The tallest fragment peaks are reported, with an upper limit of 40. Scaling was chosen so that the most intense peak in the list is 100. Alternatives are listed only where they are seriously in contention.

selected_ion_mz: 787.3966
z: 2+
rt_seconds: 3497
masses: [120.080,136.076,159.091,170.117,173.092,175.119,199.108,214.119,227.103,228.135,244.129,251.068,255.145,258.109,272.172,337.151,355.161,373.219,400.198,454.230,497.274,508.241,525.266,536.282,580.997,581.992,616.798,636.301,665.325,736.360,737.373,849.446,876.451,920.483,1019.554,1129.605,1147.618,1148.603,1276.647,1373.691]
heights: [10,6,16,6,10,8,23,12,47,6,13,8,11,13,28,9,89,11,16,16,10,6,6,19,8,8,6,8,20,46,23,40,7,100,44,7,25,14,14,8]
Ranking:
1. EAPEQVAIAEYTPR	99%
PTMs: none
Chemical formula: C69H108N18O24
Precursor error: +0.2 ppm
Cleavages seen: 11 of 13
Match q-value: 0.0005
Protein: AP-2 complex subunit alpha (PTSG_08542, F2UJZ7)
Measured neutral mass: 1572.779 Da
Marked peaks: immonium Y = 136.076 | a2 = 173.092 | y1 = 175.119 | internal TP = 199.108 | internal PE = 227.103 | internal QV = 228.135 | y2-NH3 = 255.145 | internal EQ = 258.109 | y2 = 272.172 | internal PEQ-H2O = 337.151 | internal PEQ = 355.161 | y3 = 373.219 | internal PEQV = 454.230 | internal PEQVA = 525.266 | y4 = 536.282 | b6-H2O = 636.301 | y5 = 665.325 | y6 = 736.360 | y7 = 849.446 | y8 = 920.483 | y9 = 1019.554 | y10-H2O = 1129.605 | y10 = 1147.618 | y11 = 1276.647

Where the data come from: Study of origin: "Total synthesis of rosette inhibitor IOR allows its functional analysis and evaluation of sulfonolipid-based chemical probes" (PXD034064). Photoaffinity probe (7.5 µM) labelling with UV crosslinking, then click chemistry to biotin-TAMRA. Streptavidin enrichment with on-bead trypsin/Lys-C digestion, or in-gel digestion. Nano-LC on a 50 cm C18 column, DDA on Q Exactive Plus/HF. Proteolysis was carried out with trypsin.